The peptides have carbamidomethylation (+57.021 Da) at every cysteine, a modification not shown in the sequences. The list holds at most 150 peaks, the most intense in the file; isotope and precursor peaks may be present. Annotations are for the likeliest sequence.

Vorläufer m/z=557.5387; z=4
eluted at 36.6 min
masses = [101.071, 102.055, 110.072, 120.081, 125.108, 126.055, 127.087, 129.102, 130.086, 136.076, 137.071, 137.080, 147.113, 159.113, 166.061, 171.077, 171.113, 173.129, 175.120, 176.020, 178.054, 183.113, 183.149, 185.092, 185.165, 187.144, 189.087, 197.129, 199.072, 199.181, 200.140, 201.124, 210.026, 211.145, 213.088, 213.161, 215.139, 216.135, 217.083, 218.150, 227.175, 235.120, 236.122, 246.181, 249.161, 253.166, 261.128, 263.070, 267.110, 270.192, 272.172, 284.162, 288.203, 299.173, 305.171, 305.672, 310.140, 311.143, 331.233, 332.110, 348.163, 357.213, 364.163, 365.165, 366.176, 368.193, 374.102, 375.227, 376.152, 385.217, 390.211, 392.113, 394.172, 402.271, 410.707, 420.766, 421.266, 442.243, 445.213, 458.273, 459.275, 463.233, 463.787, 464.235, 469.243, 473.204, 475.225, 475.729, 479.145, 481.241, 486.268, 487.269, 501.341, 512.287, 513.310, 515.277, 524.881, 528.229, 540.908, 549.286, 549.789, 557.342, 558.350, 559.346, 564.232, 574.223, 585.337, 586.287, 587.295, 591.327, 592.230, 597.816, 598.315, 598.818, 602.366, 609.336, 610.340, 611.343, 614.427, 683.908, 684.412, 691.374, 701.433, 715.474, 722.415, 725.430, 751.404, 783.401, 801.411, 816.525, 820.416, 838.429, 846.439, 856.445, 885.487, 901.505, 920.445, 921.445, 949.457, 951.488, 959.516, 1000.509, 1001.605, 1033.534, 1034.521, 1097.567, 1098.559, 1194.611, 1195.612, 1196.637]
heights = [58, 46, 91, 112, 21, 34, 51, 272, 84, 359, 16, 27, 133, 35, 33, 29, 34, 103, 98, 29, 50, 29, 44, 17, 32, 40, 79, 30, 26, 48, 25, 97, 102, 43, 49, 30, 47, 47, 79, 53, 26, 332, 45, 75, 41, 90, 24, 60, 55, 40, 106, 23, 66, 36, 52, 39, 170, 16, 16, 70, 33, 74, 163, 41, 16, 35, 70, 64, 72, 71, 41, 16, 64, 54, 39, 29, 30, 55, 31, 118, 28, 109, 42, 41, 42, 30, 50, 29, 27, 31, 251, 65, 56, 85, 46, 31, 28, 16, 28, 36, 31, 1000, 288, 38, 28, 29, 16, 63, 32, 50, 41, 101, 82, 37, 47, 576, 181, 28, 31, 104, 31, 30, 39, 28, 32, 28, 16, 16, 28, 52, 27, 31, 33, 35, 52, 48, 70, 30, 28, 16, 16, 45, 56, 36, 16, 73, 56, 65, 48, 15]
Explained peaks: y1+ (147.113) | y2+ (246.181) | y3+ (375.227) | y4+ (512.287) | y5+ (609.336) | y5++ (305.171) | y6+ (722.415) | y7+ (885.487) | y8+ (1000.509) | y9+ (1097.567) | y9++ (549.286) | y10+ (1194.611) | y10++ (597.816) | b2+ (201.124) | b5+ (592.230) | b8+ (920.445) | b9+ (1033.534) | y1-H2O+ (129.102) | y1-NH3+ (130.086) | y3-H2O+ (357.213) | y5-H2O+ (591.327) | b2-H2O+ (183.113) | b5-CH4SO+ (528.229) | b5-H2O+ (574.223) | b8-CH4SO+ (856.445) | a2+ (173.129) | a5+ (564.232) | PPD internal (310.140) | SED internal (332.110) | PHE internal (364.163) | HEV internal (366.176) | EDM[+15.9949]-H2O internal (374.102) | DM[+15.9949]L internal (376.152) | EDM[+15.9949] internal (392.113) | PHEV internal (463.233) | PPDY internal (473.204) | SEDM[+15.9949] internal (479.145) | PPDYI internal (586.287) | imm. E (102.055) | imm. H (110.072) | imm. Y (136.076) | imm. Y isotope (137.080) | y5++ isotope (305.672) | PPD internal isotope (311.143) | PHE internal isotope (365.165) | PHEV internal isotope (464.235) | y9++ isotope (549.789) | PPDYI internal isotope (587.295) | y10++ isotope (598.315) | y10++ 2nd isotope (598.818) | y5+ isotope (610.340) | y5+ 2nd isotope (611.343) | b8+ isotope (921.445) | y10+ isotope (1195.612)
Top candidate: LSEDM[+15.9949]LSKLPPDYIPHEVK
Estimated confidence: 99%
Competing matches: none close
PTMs: oxidation on M5 | Calculated monoisotopic mass: 2226.1242 Da | Bond coverage: 13 of 18 | From protein: Dynein axonemal heavy chain 8 (DNAH8, Q96JB1) | Protein positions: 4224-4242 | Species: Homo sapiens | Observed mass: 2226.126 Da | Residues the ladder does not order: L1-S2, E3-M5, L6-K8

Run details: The origin of the sample is Homo sapiens. Part of the Human Proteome Project chromosome-centric effort to find missing proteins in ejaculated human spermatozoa. Sperm proteins were fractionated and analysed by shotgun LC-MS/MS, with candidate missing proteins validated by targeted LC-SRM and antibody-based methods. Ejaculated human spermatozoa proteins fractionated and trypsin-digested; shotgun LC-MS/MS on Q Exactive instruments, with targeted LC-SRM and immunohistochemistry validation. Digestion of the proteins employed trypsin. The fragments were produced by HCD.